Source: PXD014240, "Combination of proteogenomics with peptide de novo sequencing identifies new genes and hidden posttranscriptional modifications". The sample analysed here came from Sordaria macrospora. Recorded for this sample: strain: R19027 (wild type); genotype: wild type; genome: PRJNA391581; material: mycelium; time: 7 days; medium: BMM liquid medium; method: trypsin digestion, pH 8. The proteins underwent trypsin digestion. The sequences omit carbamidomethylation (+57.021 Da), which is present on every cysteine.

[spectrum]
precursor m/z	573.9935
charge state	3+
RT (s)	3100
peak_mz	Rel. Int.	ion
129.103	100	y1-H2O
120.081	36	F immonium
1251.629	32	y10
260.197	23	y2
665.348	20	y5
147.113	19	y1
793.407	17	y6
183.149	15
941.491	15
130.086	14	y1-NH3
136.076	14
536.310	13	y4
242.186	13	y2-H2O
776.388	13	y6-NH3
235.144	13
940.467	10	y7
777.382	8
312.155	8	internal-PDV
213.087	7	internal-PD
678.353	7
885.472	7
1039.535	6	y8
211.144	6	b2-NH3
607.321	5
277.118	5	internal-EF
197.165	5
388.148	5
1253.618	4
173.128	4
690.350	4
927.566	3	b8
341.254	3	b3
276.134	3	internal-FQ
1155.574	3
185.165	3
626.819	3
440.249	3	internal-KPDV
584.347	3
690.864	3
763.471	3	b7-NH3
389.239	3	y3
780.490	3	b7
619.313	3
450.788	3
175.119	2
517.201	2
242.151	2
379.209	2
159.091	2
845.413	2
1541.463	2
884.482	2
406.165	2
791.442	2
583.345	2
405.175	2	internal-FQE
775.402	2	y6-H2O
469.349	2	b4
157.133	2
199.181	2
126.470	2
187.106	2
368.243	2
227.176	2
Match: KVLKPDVFQEFELK (99%)
Modified residues: none | Calculated mass: 1718.9607 Da | Mass error: -1.2 ppm | Explained intensity: 70% | Cleavages seen: 10 of 13 | Measured neutral mass: 1718.959 Da | Residues the ladder does not order: K1-L3, P5-D6